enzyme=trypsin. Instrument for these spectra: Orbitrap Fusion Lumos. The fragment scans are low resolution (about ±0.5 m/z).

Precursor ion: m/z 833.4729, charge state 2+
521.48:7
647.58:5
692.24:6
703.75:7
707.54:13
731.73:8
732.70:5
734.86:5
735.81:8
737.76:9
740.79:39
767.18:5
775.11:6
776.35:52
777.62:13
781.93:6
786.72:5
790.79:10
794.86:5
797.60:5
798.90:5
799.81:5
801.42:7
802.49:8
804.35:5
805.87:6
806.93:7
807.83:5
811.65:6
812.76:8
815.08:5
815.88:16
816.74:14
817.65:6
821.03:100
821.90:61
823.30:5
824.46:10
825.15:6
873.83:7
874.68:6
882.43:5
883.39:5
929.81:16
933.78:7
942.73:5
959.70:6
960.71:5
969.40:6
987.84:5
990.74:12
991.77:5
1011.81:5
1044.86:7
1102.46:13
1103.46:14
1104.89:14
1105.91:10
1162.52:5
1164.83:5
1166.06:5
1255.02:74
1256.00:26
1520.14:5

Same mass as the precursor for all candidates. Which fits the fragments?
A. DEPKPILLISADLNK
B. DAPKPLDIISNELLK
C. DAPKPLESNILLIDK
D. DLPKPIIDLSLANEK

Final answer: B, DAPKPLDIISNELLK. Match counts for b and y ions: 5 for A, 12 for B, 6 for C and 3 for D.

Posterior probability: 99%
Interpreted peaks: y12^2 692.24, y6 703.75, y13-H2O^2 731.73, b7 737.76, y13^2 740.79, y14^2 776.35, y7 816.74, y7 13C 817.65, p-H2O^2 824.46, y8 929.81, y9 1044.86, b11 1164.83, y11 1255.02, y11 13C 1256.00, b14 1520.14